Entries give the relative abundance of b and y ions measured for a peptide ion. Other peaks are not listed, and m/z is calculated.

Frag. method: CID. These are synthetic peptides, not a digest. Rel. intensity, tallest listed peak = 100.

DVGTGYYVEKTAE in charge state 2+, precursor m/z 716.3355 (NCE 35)
215.103/2 b2;219.098/6 y2;272.124/2 b3;320.145/7 y3
373.172/11 b4;420.211/1 y7++;430.193/7 b5;448.240/29 y4
501.743/2 y8++;530.253/2 y9++;577.283/37 y5;580.777/6 y10++
593.257/32 b6;607.290/17 b11++;609.288/50 y11++;642.809/100 b12++
658.822/22 y12++;676.351/36 y6;756.320/19 b7;839.415/50 y7
855.388/24 b8;984.431/25 b9;1002.478/14 y8;1059.499/27 y9
1112.526/23 b10;1160.547/5 y10;1213.573/30 b11;1217.568/17 y11
1284.611/30 b12

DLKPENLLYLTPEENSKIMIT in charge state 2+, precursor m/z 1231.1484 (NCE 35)
357.213/1 b3;364.190/1 y3;454.266/6 b4;477.274/1 y4
581.295/1 y10++;583.309/7 b5;600.337/2 b10++;605.369/4 y5
631.818/1 y11++;650.861/2 b11++;688.361/3 y12++;692.401/4 y6
697.352/5 b6;699.387/1 b12++;763.909/3 b13++;806.444/6 y7
810.436/13 b7;826.434/13 y14++;828.430/3 b14++;885.451/1 b15++
923.520/31 b8;928.967/6 b16++;935.487/17 y8;939.998/2 y16++
1004.519/1 y17++;1049.557/36 b18++;1053.045/11 y18++;1064.529/6 y9
1086.583/34 b9;1115.077/25 b19++;1161.582/100 y10;1199.667/69 b10
1262.630/69 y11;1300.715/96 b11;1375.714/32 y12;1397.767/2 b12
1526.810/10 b13;1538.777/41 y13;1651.861/14 y14;1655.853/11 b14
1764.945/4 y15;1769.896/6 b15;1856.928/5 b16;1878.988/5 y16
1985.023/3 b17

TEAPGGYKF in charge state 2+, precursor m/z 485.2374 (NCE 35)
166.086/7 y1;231.098/77 b2;286.147/1 y5++;294.181/9 y2
302.135/45 b3;334.674/9 y6++;370.192/16 y7++;399.187/2 b4
434.714/1 y8++;456.209/1 b5;457.245/2 y3;513.230/1 b6
514.266/2 y4;571.287/5 y5;668.340/100 y6;676.294/13 b7
739.377/97 y7;804.389/13 b8;868.420/1 y8

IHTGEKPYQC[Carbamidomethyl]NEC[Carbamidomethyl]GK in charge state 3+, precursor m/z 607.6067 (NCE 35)
204.134/1 y2;205.113/1 b4++;247.107/1 y4++;251.150/19 b2
304.129/1 y5++;352.198/4 b3;364.165/3 y3;384.144/1 y6++
409.219/1 b4;448.173/1 y7++;463.740/1 b8++;493.208/1 y4
527.769/1 b9++;529.705/2 y8++;538.262/1 b5;607.785/1 b10++
666.357/1 b6;706.800/2 y11++;729.328/1 b12++;735.311/24 y12++
767.281/2 y6;785.835/100 y13++;809.343/1 b13++;837.854/1 b14++
895.340/1 y7;1054.532/1 b9;1058.403/1 y8;1283.551/1 y10

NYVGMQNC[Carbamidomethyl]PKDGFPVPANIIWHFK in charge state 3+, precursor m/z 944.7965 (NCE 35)
278.114/2 b2;294.181/1 y2;309.163/1 y4++;365.705/1 y5++
377.182/11 b3;422.247/1 y6++;431.240/4 y3;434.203/2 b4
479.269/1 y7++;563.314/41 y9++;565.244/4 b5;596.766/1 b10++
617.319/9 y4;654.279/1 b11++;661.374/18 y11++;682.790/3 b12++
693.302/4 b6;730.404/11 y5;734.909/4 y12++;756.324/10 b13++
763.419/9 y13++;804.850/5 b14++;807.345/3 b7;843.488/6 y6
854.385/23 b15++;902.911/9 b16++;933.507/18 y16++;957.531/7 y7
967.376/7 b8;995.451/2 b18++;1013.522/7 y17++;1028.568/5 y8
1051.993/5 b19++;1064.429/2 b9;1070.543/20 y18++;1108.535/7 b20++
1125.620/100 y9;1134.573/6 y19++;1192.524/3 b10;1200.093/9 y20++
1201.575/5 b21++;1224.689/7 y10;1228.604/94 y21++;1270.104/8 b22++
1278.138/51 y22++;1307.551/6 b11;1321.742/34 y11;1343.638/4 b23++
1359.670/1 y23++;1364.572/6 b12;1468.810/1 y12;1511.641/21 b13
1525.831/3 y13;1640.858/1 y14;1707.762/10 b15;1989.895/1 b18

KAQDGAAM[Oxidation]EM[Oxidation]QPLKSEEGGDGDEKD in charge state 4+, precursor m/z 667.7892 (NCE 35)
196.095/1 y3++;200.139/1 b2;222.116/1 b4++;253.608/1 y4++
262.140/4 y2;282.119/1 y5++;286.145/1 b6++;321.664/2 b7++
328.198/3 b3;339.632/3 y6++;368.143/4 y7++;391.182/10 y3
395.182/5 b8++;396.654/9 y8++;422.509/1 y12+++;443.225/9 b4
459.703/4 b9++;460.204/3 y13+++;461.175/7 y9++;492.555/11 y14+++
500.246/2 b5;506.209/5 y4;511.246/9 b14+++;525.697/2 y10++
533.221/26 b10++;540.257/5 b15+++;563.231/22 y5;569.213/4 y11++
571.283/19 b6;583.271/10 b16+++;584.253/6 y16+++;597.250/32 b11++
626.285/13 b17+++;627.267/36 y17+++;633.260/8 y12++;642.321/20 b7
645.293/5 b18+++;645.776/15 b12++;664.300/1 b19+++;676.279/7 y18+++
678.258/12 y6;689.802/2 y13++;699.958/8 y19+++;702.642/44 b20+++
721.649/3 b21+++;723.637/2 y20+++;735.279/21 y7;738.328/100 y14++
742.644/6 y21+++;759.991/4 b22+++;766.366/30 b14++;780.986/5 y22+++
789.356/11 b8;792.301/49 y8;802.358/16 y15++;803.006/18 b23+++
809.882/14 b15++;823.672/1 y23+++;874.403/47 b16++;875.875/31 y16++
918.399/9 b9;921.343/32 y9;938.924/43 b17++;940.397/26 y17++
967.435/14 b18++;995.946/7 b19++;1013.914/8 y18++;1049.433/2 y19++
1050.386/2 y10;1053.459/3 b20++;1065.434/6 b10;1081.970/1 b21++
1137.418/2 y11;1139.484/3 b22++;1193.493/6 b11;1204.005/9 b23++
1265.513/1 y12;1270.524/1 y24++;1290.545/1 b12;1378.597/1 y13
1403.629/1 b13;1475.650/1 y14;1618.756/1 b15

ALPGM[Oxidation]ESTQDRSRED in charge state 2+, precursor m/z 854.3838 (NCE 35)
453.207/3 y7++;506.221/13 y4;547.247/74 y9++;611.768/6 y10++
645.293/15 b12++;662.322/100 y5;685.286/5 y11++;702.313/13 b7
723.344/21 b13++;762.323/75 y13++;777.349/9 y6;787.865/68 b14++
803.360/7 b8;818.865/12 y14++;905.407/2 y7;931.419/2 b9
1006.455/7 y8;1046.446/30 b10;1093.487/28 y9;1202.547/4 b11
1289.579/1 b12

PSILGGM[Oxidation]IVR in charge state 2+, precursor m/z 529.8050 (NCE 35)
175.119/3 y1;185.092/8 b2;274.187/3 y2;296.168/1 y5++
298.176/28 b3;324.679/1 y6++;381.221/2 y7++;387.271/2 y3
411.260/22 b4;437.763/4 y8++;468.282/2 b5;534.307/1 y4
591.328/19 y5;648.350/100 y6;672.339/1 b7;761.434/57 y7
785.423/3 b8;874.518/22 y8;884.491/6 b9;961.550/11 y9